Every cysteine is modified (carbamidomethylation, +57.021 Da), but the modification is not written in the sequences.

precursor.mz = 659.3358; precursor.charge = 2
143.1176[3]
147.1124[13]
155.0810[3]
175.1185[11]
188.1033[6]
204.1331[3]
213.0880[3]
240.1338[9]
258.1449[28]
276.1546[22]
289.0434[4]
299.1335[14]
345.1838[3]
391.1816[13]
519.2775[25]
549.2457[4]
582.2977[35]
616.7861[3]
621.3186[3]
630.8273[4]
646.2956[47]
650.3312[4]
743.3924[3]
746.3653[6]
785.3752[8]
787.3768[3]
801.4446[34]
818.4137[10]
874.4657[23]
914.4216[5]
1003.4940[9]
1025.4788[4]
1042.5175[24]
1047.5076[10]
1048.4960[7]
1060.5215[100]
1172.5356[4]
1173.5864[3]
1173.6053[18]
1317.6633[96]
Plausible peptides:
* GSIGENQIKDEK: secure
Chemical formula: C54H92N16O22; Theoretical neutral mass: 1316.6572 Da; Bond coverage: 9 of 11; Protein: Isoform 4 of Caldesmon (CALD1, Q05682-4); Residues: 201-212; Observed mass: 1316.657 Da
Fragment assignments:
143.1176[3] "unassigned"
147.1124[13] "y1"
155.0810[3] "unassigned"
175.1185[11] "unassigned"
188.1033[6] "unassigned"
204.1331[3] "unassigned"
213.0880[3] "unassigned"
240.1338[9] "b3-H2O"
258.1449[28] "b3"
276.1546[22] "y2"
289.0434[4] "unassigned"
299.1335[14] "unassigned"
345.1838[3] "unassigned"
391.1816[13] "y3"
519.2775[25] "y4"
549.2457[4] "unassigned"
582.2977[35] "unassigned"
616.7861[3] "unassigned"
621.3186[3] "unassigned"
630.8273[4] "y11(2+)"
646.2956[47] "unassigned"
650.3312[4] "prec-H2O(2+)"
743.3924[3] "y6-NH3"
746.3653[6] "unassigned"
785.3752[8] "unassigned"
787.3768[3] "unassigned"
801.4446[34] "unassigned"
818.4137[10] "unassigned"
874.4657[23] "y7"
914.4216[5] "unassigned"
1003.4940[9] "y8"
1025.4788[4] "b10-NH3"
1042.5175[24] "b10"
1047.5076[10] "unassigned"
1048.4960[7] "unassigned"
1060.5215[100] "y9"
1172.5356[4] "unassigned"
1173.5864[3] "unassigned"
1173.6053[18] "y10"
1317.6633[96] "prec"

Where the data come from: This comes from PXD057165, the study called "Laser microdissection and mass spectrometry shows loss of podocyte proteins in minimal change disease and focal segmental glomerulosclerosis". The sample comes from Homo sapiens. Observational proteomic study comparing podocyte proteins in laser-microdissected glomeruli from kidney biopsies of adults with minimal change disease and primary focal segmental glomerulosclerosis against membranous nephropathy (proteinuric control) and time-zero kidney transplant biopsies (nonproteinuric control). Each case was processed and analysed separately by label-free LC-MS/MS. The sample: material: kidney glomeruli (laser-microdissected, FFPE biopsy); clinical group: primary focal segmental glomerulosclerosis. Protein digestion was performed with trypsin. Measured on Q Exactive.